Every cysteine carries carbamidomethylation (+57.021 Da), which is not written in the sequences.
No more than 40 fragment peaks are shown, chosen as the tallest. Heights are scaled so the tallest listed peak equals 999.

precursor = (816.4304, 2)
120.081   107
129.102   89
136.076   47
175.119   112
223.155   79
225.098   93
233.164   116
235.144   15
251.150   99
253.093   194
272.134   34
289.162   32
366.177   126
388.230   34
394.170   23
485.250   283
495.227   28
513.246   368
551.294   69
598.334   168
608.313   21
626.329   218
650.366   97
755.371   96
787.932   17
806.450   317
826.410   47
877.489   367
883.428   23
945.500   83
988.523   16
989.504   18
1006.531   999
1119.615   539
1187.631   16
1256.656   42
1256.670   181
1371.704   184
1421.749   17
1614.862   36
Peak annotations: 175.119 y1 | 289.162 y2 | 388.230 y3 | 551.294 y4 | 650.366 y5 | 806.450 y7 | 877.489 y8 | 1006.531 y9 | 1119.615 y10 | 1256.670 y11 | 1371.704 y12 | 513.246 b4 | 626.329 b5 | 755.371 b6 | 826.410 b7 | 883.428 b8 | 272.134 y2-NH3 | 988.523 y9-H2O | 989.504 y9-NH3 | 608.313 b5-H2O | 233.164 a2 | 485.250 a4 | 598.334 a5 | 223.155 internal HI-CO | 225.098 internal DH-CO | 251.150 internal HI | 253.093 internal DH | 366.177 internal LDH | 120.081 imm F | 136.076 imm Y
Top hit: FLDHIEAGVVYVNR (high, 99%)
Mods: none; Elemental formula: C75H114N20O21; Theoretical neutral mass: 1630.8467 Da; Precursor mass error: -0.3 ppm; Bonds covered: 12 of 13; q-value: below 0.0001; From protein: L-glutamate gamma-semialdehyde dehydrogenase (rocA, A0A060HLX1); Precursor neutral mass: 1630.846 Da; Stretches of unproven order: F1-L2

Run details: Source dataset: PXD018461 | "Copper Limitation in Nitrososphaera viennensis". This one is from Nitrososphaera viennensis EN76. Recorded for this sample: strain: EN76; material: cells; treatment: copper limitation (TETA chelator); time: 13 days; extract: TRIzol protein extract. The digest was prepared with trypsin. Acquired on Q Exactive Plus. Fragment peaks have been charge-reduced to 1+ wherever their charge could be determined.